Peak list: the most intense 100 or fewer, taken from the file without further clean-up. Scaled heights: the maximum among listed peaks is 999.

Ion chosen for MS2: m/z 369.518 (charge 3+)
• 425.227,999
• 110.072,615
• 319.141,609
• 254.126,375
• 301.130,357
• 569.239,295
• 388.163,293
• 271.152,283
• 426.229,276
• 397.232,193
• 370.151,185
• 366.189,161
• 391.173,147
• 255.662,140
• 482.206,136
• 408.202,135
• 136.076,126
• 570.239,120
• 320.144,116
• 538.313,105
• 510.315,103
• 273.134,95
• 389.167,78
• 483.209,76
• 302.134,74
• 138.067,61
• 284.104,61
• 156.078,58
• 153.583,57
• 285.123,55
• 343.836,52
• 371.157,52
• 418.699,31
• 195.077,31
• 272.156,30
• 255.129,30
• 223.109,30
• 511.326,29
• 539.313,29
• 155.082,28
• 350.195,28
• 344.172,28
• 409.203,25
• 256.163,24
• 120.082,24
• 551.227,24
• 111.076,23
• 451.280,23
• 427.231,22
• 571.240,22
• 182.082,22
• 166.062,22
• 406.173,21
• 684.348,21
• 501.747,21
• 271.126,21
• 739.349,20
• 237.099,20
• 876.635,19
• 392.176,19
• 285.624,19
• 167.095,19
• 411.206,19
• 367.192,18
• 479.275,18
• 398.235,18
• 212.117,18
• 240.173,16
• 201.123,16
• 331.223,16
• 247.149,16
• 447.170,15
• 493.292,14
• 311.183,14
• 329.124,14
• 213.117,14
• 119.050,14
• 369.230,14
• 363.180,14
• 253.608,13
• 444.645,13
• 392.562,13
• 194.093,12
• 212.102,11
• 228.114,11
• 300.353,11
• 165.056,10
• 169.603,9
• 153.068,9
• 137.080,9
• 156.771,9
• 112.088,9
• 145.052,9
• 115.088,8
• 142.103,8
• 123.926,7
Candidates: {"NRPGLSYHY": 0.99}
Modifications: none
Molecular formula: C50H71N15O14
Bond coverage: 7 of 8
Observed mass: 1105.532 Da
Residues whose order the peaks leave open: N1-R2
Fragment assignments:
- y1+, 182.082
- y2+, 319.141
- y3+, 482.206
- y4+, 569.239
- y4++, 285.123
- y6+, 739.349
- y7++, 418.699
- b2+, 271.152
- b4+, 425.227
- b4++, 213.117
- b5+, 538.313
- y2-H2O+, 301.130
- y4-H2O+, 551.227
- b2-NH3+, 254.126
- b3-H2O+, 350.195
- b4-NH3+, 408.202
- a4+, 397.232
- a5+, 510.315
- internal PG, 155.082
- internal LS, 201.123
- internal RPG, 311.183
- internal SYH-H2O, 370.151
- internal SYH, 388.163
- H immonium, 110.072
- R-NH3 immonium, 112.088
- Y immonium, 136.076
- H immonium 13C, 111.076
- Y immonium 13C, 137.080
- b2-NH3+ 13C, 255.129
- b2+ 13C, 272.156
- y4++ 13C, 285.624
- y2-H2O+ 13C, 302.134
- y2+ 13C, 320.144
- internal SYH-H2O 13C, 371.157
- internal SYH 13C, 389.167
- a4+ 13C, 398.235
- b4-NH3+ 13C, 409.203
- b4+ 13C, 426.229
- b4+ 13C2, 427.231
- y3+ 13C, 483.209
- b5+ 13C, 539.313
- y4+ 13C, 570.239
- y4+ 13C2, 571.240

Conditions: Source organism: Homo sapiens. Fragmentation was carried out by HCD.